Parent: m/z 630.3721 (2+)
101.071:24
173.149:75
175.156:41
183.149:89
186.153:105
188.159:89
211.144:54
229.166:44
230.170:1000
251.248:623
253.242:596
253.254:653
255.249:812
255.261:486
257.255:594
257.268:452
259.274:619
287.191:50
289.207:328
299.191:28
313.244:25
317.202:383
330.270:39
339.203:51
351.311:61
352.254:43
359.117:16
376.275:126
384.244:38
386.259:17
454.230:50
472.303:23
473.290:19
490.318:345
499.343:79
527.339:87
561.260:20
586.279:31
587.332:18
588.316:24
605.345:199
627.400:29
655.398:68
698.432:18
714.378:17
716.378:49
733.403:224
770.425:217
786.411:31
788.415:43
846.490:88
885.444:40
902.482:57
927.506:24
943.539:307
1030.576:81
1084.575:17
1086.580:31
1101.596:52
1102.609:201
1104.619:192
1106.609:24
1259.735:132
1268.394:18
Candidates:
  [TMT6plex]-SPLQN[Deamidated]NK[TMT6plex] [confident, 99%]
Molecular formula: C49[13C]8H96N12[15N]2O17
Calculated mass: 1258.7287 Da
Mass error: +0.8 ppm
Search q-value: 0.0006
Observed mass: 1258.730 Da
Stretches of unproven order: none
Peak identities:
101.071:24 <Q immonium>
173.149:75 <?>
175.156:41 <?>
183.149:89 <?>
186.153:105 <?>
188.159:89 <?>
211.144:54 <?>
229.166:44 <?>
230.170:1000 <intact tag>
251.248:623 <?>
253.242:596 <?>
253.254:653 <?>
255.249:812 <?>
255.261:486 <?>
257.255:594 <?>
257.268:452 <?>
259.274:619 <?>
287.191:50 <?>
289.207:328 <a1>
299.191:28 <?>
313.244:25 <?>
317.202:383 <b1>
330.270:39 <?>
339.203:51 <internal PLQ>
351.311:61 <?>
352.254:43 <?>
359.117:16 <?>
376.275:126 <y1>
384.244:38 <?>
386.259:17 <a2>
454.230:50 <internal PLQN[Deamidated]>
472.303:23 <?>
473.290:19 <y2-NH3>
490.318:345 <y2>
499.343:79 <a3>
527.339:87 <b3>
561.260:20 <?>
586.279:31 <?>
587.332:18 <y3-H2O>
588.316:24 <y3-NH3>
605.345:199 <y3>
627.400:29 <a4>
655.398:68 <b4>
698.432:18 <?>
714.378:17 <?>
716.378:49 <y4-NH3>
733.403:224 <y4>
770.425:217 <b5>
786.411:31 <?>
788.415:43 <?>
846.490:88 <y5>
885.444:40 <?>
902.482:57 <?>
927.506:24 <?>
943.539:307 <y6>
1030.576:81 <?>
1084.575:17 <?>
1086.580:31 <?>
1101.596:52 <?>
1102.609:201 <?>
1104.619:192 <?>
1106.609:24 <?>
1259.735:132 <precursor>
1268.394:18 <?>

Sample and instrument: The origin of the sample is Mytilus galloprovincialis. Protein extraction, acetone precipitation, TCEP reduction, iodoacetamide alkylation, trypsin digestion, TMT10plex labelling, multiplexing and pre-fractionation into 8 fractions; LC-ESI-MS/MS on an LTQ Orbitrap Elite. Sample conditions: material: oocytes; multiplexed conditions: seawater control, DMSO 1.5 M, ethylene glycol 1.5 M, each cryoprotectant with flash freezing or monitored slow freezing; fraction: 4. Peptides were produced with trypsin as the protease. Instrument for these spectra: LTQ Orbitrap Elite.